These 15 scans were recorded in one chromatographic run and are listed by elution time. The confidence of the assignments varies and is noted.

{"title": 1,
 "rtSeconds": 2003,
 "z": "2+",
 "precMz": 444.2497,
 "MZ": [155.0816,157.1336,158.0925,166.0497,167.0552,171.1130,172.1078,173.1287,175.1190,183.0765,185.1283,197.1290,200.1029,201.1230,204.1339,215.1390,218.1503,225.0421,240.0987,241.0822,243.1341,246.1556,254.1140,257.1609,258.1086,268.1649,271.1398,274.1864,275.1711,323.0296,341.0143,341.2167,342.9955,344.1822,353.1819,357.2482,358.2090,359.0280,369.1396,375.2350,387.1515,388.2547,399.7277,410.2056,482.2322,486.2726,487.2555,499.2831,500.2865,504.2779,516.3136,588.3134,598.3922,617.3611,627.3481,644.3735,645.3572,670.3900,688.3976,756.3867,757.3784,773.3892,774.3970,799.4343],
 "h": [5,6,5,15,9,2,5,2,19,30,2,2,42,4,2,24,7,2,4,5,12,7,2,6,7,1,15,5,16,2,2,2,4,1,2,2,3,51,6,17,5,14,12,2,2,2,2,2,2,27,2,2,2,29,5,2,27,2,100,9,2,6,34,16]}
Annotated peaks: y6 at 688.3976, b2 at 200.1029, b2-17 at 183.0765, y5 at 617.3611, y4 at 504.2779, y1 at 175.1190, y3 at 375.2350, y7-17 at 799.4343, b3 at 271.1398, y7-18(2+) at 399.7277, AI-28 internal at 157.1336, y2-17 at 257.1609, y2 at 274.1864, a2 at 172.1078, y1-17 at 158.0925, TV internal at 201.1230, y3-17 at 358.2090, y4-17 at 487.2555, AI internal at 185.1283, TV-28 internal at 173.1287, y6-18 at 670.3900, b3-17 at 254.1140, IET internal at 344.1822
First choice: AQAIETVR
Confidence: high, 99%
Formula: C37H66N12O13
Intensity explained: 53%
Stretches of unproven order: A1-Q2
Likely also present: IEEQLGAK (2+, m/z 444.25): y2 at 218.1503, b2 at 243.1341, y3 at 275.1711, y4 at 388.2547, y5 at 516.3136, y6 at 645.3572, y7 at 774.3970

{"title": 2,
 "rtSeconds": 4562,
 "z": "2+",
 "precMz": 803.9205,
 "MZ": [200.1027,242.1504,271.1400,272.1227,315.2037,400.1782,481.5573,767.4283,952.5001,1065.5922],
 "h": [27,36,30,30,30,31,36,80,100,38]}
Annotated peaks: y9 at 952.5001, y7 at 767.4283, y10 at 1065.5922, ALG internal at 242.1504, b4 at 400.1782, b3 at 272.1227, AAQ internal at 271.1400, AQ internal at 200.1027
First choice: EAAQAALGQPAHIMAK
Confidence: fairly high, 90%
Formula: C69H115N21O21S
Intensity explained: 85%
Stretches of unproven order: E1-A3, G8-Q9, P10-K16

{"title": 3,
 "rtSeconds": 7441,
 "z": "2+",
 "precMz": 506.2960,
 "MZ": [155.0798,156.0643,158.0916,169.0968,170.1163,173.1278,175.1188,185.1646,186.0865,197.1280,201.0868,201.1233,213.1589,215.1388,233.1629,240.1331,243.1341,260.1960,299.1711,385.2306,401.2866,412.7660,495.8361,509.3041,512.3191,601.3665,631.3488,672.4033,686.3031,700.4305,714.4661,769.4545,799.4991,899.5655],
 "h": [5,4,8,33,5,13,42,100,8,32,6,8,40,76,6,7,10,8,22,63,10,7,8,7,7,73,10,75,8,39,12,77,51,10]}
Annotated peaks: y7 at 769.4545, a2 at 215.1388, y6 at 672.4033, y5 at 601.3665, y7(2+) at 385.2306, y1 at 175.1188, PA internal at 169.0968, y3 at 401.2866, b2 at 243.1341, y1-17 at 158.0916, y4-18 at 512.3191, PAA internal at 240.1331, AE internal at 201.0868
First choice: ELPAAELLR
Confidence: high, 99%
Formula: C45H78N12O14
Intensity explained: 55%
Stretches of unproven order: E1-L2, A5-E6

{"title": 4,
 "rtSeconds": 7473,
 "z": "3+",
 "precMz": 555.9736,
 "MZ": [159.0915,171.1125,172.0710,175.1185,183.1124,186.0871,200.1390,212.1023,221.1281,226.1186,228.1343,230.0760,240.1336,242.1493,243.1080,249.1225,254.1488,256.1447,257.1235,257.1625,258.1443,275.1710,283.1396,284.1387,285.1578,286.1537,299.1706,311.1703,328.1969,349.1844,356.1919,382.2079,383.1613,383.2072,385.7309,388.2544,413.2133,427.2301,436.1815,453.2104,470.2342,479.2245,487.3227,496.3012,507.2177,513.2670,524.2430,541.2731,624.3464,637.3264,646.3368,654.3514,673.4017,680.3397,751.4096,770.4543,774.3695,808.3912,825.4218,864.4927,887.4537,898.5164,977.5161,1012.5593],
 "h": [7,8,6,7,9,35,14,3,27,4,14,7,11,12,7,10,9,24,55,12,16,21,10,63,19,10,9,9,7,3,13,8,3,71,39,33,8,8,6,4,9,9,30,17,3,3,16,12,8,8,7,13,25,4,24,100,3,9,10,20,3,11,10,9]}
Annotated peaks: y6 at 770.4543, PWV internal at 383.2072, PW internal at 284.1387, b3 at 257.1235, y6(2+) at 385.7309, GQ internal at 186.0871, y3 at 388.2544, y4 at 487.3227, y5 at 673.4017, PW-28 internal at 256.1447, y2 at 275.1710, GQV internal at 285.1578, y2-17 at 258.1443, b6-17 at 524.2430, QV-28 internal at 200.1390, QV internal at 228.1343, b4 at 356.1919, b7 at 654.3514, IQ internal at 242.1493, b6 at 541.2731, y2-18 at 257.1625, y8 at 898.5164, b9 at 825.4218, WV internal at 286.1537, y9 at 1012.5593, QVA internal at 299.1706, b9-17 at 808.3912, b5 at 427.2301, QVAN internal at 413.2133, VA internal at 171.1125, b7-17 at 637.3264, PWVIQ internal at 624.3464, a4 at 328.1969, imm W at 159.0915, NGA internal at 243.1080, NG internal at 172.0710, GAP internal at 226.1186
First choice: AGQVANINGAPWVIQK
Confidence: high, 99%
Formula: C75H120N22O21
Intensity explained: 76%
Stretches of unproven order: A1-Q3, Q15-K16

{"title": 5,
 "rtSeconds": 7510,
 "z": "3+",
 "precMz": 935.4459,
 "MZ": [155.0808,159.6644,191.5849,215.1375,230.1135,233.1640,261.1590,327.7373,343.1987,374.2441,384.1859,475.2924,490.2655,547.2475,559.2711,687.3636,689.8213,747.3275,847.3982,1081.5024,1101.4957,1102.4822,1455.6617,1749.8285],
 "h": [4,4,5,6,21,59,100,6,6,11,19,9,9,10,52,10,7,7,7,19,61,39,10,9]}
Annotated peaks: b2 at 261.1590, y19(2+) at 1101.4957, a2 at 233.1640, y5 at 559.2711, TQ internal at 230.1135, TQPG internal at 384.1859, y9 at 1081.5024, b3 at 374.2441, y12 at 1455.6617, y6 at 687.3636, PGTQY internal at 547.2475, FITQ internal at 490.2655, b4 at 475.2924, y7 at 847.3982, IT internal at 215.1375, ITQ internal at 343.1987, PG internal at 155.0808
First choice: IFITQPGTQYAETC(+57.02)IAYC(+57.02)KPGEEK
Confidence: fairly high, 90%
Formula: C124H190N30O40S2
Intensity explained: 84%
Stretches of unproven order: I1-F2, P6-E12, T13-I15, A16-Y17, P20-K24

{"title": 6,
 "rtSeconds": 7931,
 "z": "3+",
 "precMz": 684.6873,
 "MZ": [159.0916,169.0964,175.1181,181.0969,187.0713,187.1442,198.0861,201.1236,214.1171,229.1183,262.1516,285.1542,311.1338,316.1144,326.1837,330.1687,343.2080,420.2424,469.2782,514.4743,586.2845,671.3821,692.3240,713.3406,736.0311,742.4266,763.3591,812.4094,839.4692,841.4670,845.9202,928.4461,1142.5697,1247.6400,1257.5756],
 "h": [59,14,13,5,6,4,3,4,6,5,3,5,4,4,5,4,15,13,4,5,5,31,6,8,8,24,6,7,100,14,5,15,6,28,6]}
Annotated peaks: y9 at 839.4692, imm W at 159.0916, y7 at 671.3821, y8 at 742.4266, y3 at 343.2080, PA internal at 169.0964, y9(2+) at 420.2424, y1 at 175.1181, b8 at 713.3406, b9 at 812.4094, b3 at 214.1171, EG internal at 187.0713, y3-17 at 326.1837, b4 at 285.1542, EGE internal at 316.1144
First choice: AAAAEGELVQSWPAGSALPAR
Confidence: fairly high, 90%
Formula: C90H142N26O29
Intensity explained: 68%
Stretches of unproven order: E5-L8, Q10-W12, G15-L18, P19-A20

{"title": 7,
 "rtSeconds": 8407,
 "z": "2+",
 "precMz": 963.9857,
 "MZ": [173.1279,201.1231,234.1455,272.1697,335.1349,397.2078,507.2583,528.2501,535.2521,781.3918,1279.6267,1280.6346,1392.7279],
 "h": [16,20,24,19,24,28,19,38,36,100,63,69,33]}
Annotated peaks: y7 at 781.3918, y12 13C at 1280.6346, y12 at 1279.6267, y4 at 528.2501, b5 at 535.2521, y13 at 1392.7279, y3 at 397.2078, y2 at 234.1455, GNY internal at 335.1349, b2 at 201.1231, a5 at 507.2583, a2 at 173.1279
First choice: SLGNYIGIQEAPGVMYSK
Confidence: fairly high, 90%
Formula: C86H135N21O27S
Intensity explained: 96%
Stretches of unproven order: S1-L2, G3-Y5, G7-A11, P12-V14, S17-K18

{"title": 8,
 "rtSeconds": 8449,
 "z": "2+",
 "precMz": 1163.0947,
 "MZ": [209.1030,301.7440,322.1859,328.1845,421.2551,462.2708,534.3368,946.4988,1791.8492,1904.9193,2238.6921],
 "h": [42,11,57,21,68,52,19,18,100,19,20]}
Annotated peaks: y18 at 1791.8492, b4 at 421.2551, b3 at 322.1859, b2 at 209.1030, y19 at 1904.9193, b5 at 534.3368, y9 at 946.4988
First choice: AHLVLPAASFAEGDGTLVSQEGR
Confidence: low, 60%

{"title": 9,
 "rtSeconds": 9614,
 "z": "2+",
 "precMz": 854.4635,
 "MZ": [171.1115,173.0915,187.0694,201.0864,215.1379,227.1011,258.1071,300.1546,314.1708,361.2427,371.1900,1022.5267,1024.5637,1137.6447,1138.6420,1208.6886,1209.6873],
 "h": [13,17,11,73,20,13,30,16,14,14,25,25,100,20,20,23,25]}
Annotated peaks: y9 at 1024.5637, b2 at 201.0864, GEA internal at 258.1071, y11 13C at 1209.6873, b4 at 371.1900, y11 at 1208.6886, TI internal at 215.1379, y10 13C at 1138.6420, y10 at 1137.6447, a2 at 173.0915, ELG internal at 300.1546, y3 at 361.2427, b3 at 314.1708, LG internal at 171.1115, GE internal at 187.0694
First choice: AELGEAISQAYTITIK
Confidence: fairly high, 90%
Formula: C76H126N18O26
Intensity explained: 92%
Stretches of unproven order: A1-E2, S8-I13, T14-K16

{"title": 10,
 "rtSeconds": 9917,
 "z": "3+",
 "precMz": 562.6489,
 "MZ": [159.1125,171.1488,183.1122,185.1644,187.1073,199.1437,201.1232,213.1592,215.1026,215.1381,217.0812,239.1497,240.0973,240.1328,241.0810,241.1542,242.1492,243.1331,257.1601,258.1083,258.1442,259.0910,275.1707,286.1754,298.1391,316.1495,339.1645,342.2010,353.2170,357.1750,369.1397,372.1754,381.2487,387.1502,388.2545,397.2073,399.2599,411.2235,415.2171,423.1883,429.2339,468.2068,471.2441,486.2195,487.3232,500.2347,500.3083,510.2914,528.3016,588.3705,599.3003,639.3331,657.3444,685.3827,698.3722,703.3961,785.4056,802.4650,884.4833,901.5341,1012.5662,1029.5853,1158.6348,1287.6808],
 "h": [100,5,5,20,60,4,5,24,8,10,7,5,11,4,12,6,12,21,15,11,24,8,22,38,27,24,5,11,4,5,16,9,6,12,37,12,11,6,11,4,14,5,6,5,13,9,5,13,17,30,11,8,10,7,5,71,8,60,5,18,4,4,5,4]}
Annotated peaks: a2 at 159.1125, y6 at 703.3961, b2 at 187.1073, y7 at 802.4650, b3 at 286.1754, y3 at 388.2545, y5 at 588.3705, VDT-18 internal at 298.1391, VDT internal at 316.1495, VL internal at 213.1592, y2-17 at 258.1442, y2 at 275.1707, LE internal at 243.1331, VL-28 internal at 185.1644, y8 at 901.5341, b5 at 528.3016, EEQ-18 internal at 369.1397, y2-18 at 257.1601, DTVL internal at 429.2339, y4 at 487.3232, b5-18 at 510.2914, EE-18 internal at 241.0810, EEQ internal at 387.1502, LQ internal at 242.1492, EQ internal at 258.1083, EQ-18 internal at 240.0973, VVDT internal at 415.2171, b4 at 399.2599, VLE internal at 342.2010, b6 at 657.3444, LE-28 internal at 215.1381, LEE internal at 372.1754, LEEQ internal at 500.2347, EE internal at 259.0910, b7 at 785.4056, b6-18 at 639.3331, VD internal at 215.1026, y6-18 at 685.3827, DT internal at 217.0812, VLEE internal at 471.2441, b4-18 at 381.2487, y10 at 1158.6348, a5 at 500.3083, TV-18 internal at 183.1122, VV-28 internal at 171.1488, TV internal at 201.1232, EQV-18 internal at 339.1645, EEQV internal at 486.2195, EQV internal at 357.1750, y9 at 1029.5853, y9-17 at 1012.5662, y11 at 1287.6808, VV internal at 199.1437
First choice: SVVLEEQVVDTVLQK
Confidence: high, 99%
Formula: C74H128N18O26
Intensity explained: 93%
Stretches of unproven order: S1-V2, Q14-K15

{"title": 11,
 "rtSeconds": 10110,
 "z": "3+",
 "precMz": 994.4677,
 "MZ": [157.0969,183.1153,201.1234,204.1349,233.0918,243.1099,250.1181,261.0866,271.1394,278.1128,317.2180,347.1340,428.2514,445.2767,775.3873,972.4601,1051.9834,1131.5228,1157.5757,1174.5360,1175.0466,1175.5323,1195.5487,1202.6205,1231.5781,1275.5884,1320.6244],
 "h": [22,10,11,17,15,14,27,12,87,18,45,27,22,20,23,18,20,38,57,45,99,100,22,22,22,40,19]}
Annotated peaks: y22(2+) 13C at 1175.0466, b3 at 271.1394, y3 at 317.2180, y22(2+) at 1174.5360, y4-17 at 428.2514, y11 at 1202.6205, b2 at 157.0969, y19(2+) at 1051.9834, y4 at 445.2767, y2 at 204.1349
First choice: GVNYSISSAC(+57.02)ATSAHC(+57.02)IGQAMEQIQLGK
Confidence: fairly high, 90%
Formula: C123H201N37O43S3
Intensity explained: 46%
Stretches of unproven order: G1-V2, Y4-I6, S7-A9, C10-I17, G18-I24, G27-K28

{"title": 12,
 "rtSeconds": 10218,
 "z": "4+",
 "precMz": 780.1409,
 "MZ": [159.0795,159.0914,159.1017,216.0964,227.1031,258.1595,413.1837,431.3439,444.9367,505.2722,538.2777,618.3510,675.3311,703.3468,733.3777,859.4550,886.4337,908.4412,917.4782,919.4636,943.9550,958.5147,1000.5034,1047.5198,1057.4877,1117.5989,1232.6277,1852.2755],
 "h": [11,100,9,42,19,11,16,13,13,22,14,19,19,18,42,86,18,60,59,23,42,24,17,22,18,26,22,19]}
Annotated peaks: imm W at 159.0914, b18(2+) at 908.4412, b19(2+) at 943.9550, y6 at 733.3777, y7 at 919.4636, y4 at 505.2722, y8 at 1047.5198, y5 at 618.3510, b20(2+) at 1000.5034, y2-18 at 258.1595
First choice: GGLLHTDVPTVHSPSMADAIAQWDITQTR
Confidence: fairly high, 90%
Formula: C135H213N39O44S
Intensity explained: 44%
Stretches of unproven order: G1-D18, T26-R29

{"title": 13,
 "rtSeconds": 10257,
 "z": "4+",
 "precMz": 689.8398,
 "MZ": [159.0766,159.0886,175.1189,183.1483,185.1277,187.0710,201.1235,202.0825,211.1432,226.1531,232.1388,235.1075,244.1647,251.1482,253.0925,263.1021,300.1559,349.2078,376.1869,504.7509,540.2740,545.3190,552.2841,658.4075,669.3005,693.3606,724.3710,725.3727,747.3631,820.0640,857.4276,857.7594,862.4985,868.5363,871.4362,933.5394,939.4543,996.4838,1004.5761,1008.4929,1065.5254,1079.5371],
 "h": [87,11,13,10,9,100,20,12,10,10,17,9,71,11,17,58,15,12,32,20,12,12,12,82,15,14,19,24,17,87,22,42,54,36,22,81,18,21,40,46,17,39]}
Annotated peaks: b2 at 187.0710, a2 at 159.0766, y2 at 244.1647, y8 at 1008.4929, y22(3+) 13C at 857.7594, y9 at 1079.5371, y12(2+) at 725.3727, y22(3+) at 857.4276, y7 at 871.4362, y8(2+) at 504.7509, y6 at 724.3710, y16(2+) at 939.4543, b3 at 300.1559, y9(2+) at 540.2740, y2-18 at 226.1531
First choice: GELSNQHIDELAEQIAHFHQNTPK
Confidence: fairly high, 90%
Formula: C119H182N36O40
Intensity explained: 43%
Stretches of unproven order: G1-E2, S4-I8, D9-A12, E13-I15, H19-T22, P23-K24

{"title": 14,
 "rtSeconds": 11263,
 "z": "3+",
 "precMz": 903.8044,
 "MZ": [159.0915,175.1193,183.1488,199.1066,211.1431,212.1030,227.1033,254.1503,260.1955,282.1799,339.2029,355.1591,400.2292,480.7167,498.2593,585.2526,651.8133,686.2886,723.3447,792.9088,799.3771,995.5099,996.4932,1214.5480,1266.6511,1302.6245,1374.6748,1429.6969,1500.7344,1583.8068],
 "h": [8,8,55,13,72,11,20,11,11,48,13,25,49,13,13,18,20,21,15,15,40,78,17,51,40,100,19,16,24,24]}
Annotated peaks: y11 at 1302.6245, PLA internal at 282.1799, b8 at 799.3771, y14 at 1583.8068, b7 at 686.2886, y11(2+) at 651.8133, b2 at 199.1066, y2 at 260.1955, imm W at 159.0915
First choice: TPASVDDILTIPLAPNTNWTAEEIK
Confidence: fairly high, 90%
Formula: C121H193N29O41
Intensity explained: 33%
Stretches of unproven order: T1-P2, A3-D7, L9-I11, P12-A14, P15-E23, I24-K25
Likely also present: QPLPEQAEAFVATLAEYQGEHPQR (3+, m/z 903.78): y1 at 175.1193, b3 at 339.2029, y3 at 400.2292, y6 at 723.3447, y10 at 1214.5480

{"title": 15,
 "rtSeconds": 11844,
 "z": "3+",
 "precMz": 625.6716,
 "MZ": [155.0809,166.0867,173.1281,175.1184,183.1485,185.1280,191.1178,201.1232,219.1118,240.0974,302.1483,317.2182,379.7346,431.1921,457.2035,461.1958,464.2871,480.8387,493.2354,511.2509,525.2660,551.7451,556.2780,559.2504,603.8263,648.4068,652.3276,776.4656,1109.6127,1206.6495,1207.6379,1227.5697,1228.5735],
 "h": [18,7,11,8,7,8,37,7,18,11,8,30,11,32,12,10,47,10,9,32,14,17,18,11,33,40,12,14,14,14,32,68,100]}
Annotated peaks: y4 at 464.2871, y6 at 648.4068, y11(2+) at 603.8263, PGFE internal at 431.1921, y3 at 317.2182, b6 at 556.2780, y7 at 776.4656, y11 at 1206.6495, b7-17 at 652.3276, PGFEQ internal at 559.2504, PGF internal at 302.1483
First choice: VGDGNLLPGFEQALFGLK
Confidence: fairly high, 90%
Formula: C87H135N21O25
Intensity explained: 36%
Stretches of unproven order: V1-L6, P8-E11, A13-L14, G16-K18

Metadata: The sample was obtained from Pseudomonas aeruginosa PAO1. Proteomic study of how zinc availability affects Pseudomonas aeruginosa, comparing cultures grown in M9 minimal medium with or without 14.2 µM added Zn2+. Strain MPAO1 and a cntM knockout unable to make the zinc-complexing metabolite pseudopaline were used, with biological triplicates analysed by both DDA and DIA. The sample: material: cells; medium: M9 minimal medium; time: 16 h (mid-log phase). Protease for the digest: trypsin. Acquired on Q Exactive.